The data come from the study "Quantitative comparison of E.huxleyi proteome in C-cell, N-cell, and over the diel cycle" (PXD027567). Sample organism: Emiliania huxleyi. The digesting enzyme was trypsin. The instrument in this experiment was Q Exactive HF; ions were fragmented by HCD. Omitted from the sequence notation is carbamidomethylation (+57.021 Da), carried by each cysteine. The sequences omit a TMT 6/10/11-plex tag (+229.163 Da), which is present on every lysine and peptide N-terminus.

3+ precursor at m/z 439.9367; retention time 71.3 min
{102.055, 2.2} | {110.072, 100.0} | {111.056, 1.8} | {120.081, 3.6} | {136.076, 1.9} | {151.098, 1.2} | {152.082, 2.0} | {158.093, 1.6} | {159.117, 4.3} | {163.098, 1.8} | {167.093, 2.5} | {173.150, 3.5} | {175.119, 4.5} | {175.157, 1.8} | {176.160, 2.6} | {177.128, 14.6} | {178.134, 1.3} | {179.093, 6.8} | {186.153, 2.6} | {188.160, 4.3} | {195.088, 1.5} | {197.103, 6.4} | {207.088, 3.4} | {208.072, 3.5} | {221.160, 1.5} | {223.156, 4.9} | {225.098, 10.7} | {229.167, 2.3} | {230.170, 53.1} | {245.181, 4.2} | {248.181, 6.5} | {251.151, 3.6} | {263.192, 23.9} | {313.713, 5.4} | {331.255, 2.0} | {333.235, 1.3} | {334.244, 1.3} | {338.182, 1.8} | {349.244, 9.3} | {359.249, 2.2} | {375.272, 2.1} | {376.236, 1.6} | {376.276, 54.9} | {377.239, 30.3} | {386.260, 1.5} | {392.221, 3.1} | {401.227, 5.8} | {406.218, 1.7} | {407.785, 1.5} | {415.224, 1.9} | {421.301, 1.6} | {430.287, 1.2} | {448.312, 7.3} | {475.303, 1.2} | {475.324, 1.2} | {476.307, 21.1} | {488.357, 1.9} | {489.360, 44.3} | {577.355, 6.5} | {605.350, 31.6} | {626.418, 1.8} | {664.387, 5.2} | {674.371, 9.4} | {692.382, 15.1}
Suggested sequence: FVESHLK [very strong]
Chemical formula: C56[13C]8H102N12[15N]2O15 | Monoisotopic mass: 1316.7858 Da | Error: +1.9 ppm | Share of listed intensity explained: 78% | Cleavages seen: 6 of 6 | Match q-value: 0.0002 | Neutral mass: 1316.788 Da | Residues the ladder does not order: none
What each peak is: 110.07 [immonium H] | 376.28 [y1] | 230.17 [intact tag] | 489.36 [y2] | 605.35 [b3] | 377.24 [b1] | 476.31 [b2] | 692.38 [b4] | 225.10 [internal SH] | 674.37 [b4-H2O] | 349.24 [a1] | 448.31 [a2] | 577.36 [a3] | 197.10 [internal SH-CO] | 313.71 [y3^2+] | 664.39 [a4] | 223.16 [internal HL-CO] | 245.18 [y2^2+] | 251.15 [internal HL] | 120.08 [immonium F] | 207.09 [internal SH-H2O] | 359.25 [y1-NH3] | 102.06 [immonium E] | 415.22 [b5^2+] | 338.18 [internal SHL] | 626.42 [y3] | 406.22 [b5-H2O^2+]